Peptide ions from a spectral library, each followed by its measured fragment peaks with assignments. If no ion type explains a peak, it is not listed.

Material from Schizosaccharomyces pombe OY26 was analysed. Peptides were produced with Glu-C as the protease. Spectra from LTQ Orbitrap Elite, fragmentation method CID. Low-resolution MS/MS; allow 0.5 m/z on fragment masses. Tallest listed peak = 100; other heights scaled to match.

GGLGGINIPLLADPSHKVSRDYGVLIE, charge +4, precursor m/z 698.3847
	228.03:3% b3
	427.18:8% a6
	437.24:5% b6-H2O
	455.25:11% b6
	456.36:4% b6 13C
	665.38:9% b8-NH3
	779.70:9% y21 3+ or b9
	800.72:17% y14 2+
	844.45:100% b25 3+
	855.54:49% y24 3+
	858.24:4% y15 2+
	882.24:82% b26 3+
	892.38:3% b10
	893.45:5% y16 2+
	1055.53:63% y19 2+
	1265.73:5% b25 2+
Probability: 99%

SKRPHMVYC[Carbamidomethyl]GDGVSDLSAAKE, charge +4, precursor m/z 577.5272
	276.20:6% y2
	347.22:4% y3
	418.24:8% y4
	463.79:10% b12 3+
	487.38:11% y5-H2O
	505.26:28% y5
	506.34:5% y5 13C
	525.87:12% b14 3+
	602.02:15% b16 3+
	630.83:27% b17 3+
	666.56:11% b11 2+
	678.17:25% b19 3+
	694.90:89% b12 2+
	716.31:10% y7-NH3
	720.97:100% b20 3+
	744.60:43% b13 2+
	802.45:4% y8-H2O
	820.39:14% y8
	821.38:7% y8 13C
	845.40:19% b15 2+
	1016.82:30% b19 2+
Probability: 99%

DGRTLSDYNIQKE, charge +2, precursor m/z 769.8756
	276.00:15% y2
	386.16:15% y3-H2O
	387.17:21% y3-NH3
	404.34:5% y3
	515.20:5% a5
	517.44:8% y4
	543.14:13% b5
	568.26:11% b10 2+
	614.37:4% y5-NH3
	630.28:34% b6
	631.30:13% y5
	712.51:98% y12 2+
	745.30:76% b7
	746.46:11% b7 13C
	777.31:4% y6-NH3
	794.31:38% y6
	795.35:12% y6 13C
	908.35:24% b8
	909.37:11% y7
	1005.42:4% b9-NH3
	1022.41:69% b9
	1023.43:29% b9 13C
	1117.44:6% b10-H2O
	1118.44:8% b10-NH3
	1135.47:81% b10
	1136.48:37% b10 13C
	1210.53:4% y10
	1245.61:5% b11-H2O
	1246.50:9% b11-NH3
	1263.54:100% b11
	1264.53:57% b11 13C
Probability: 99%

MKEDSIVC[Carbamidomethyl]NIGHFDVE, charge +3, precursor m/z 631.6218
	247.21:3% y2
	371.25:20% b3-H2O
	595.73:23% b10 2+ or y10 2+
	703.36:14% y6
	803.50:3% b7
	816.32:3% y7
	824.21:51% b14 2+
	873.84:100% b15 2+
	930.56:2% y8
Probability: 99%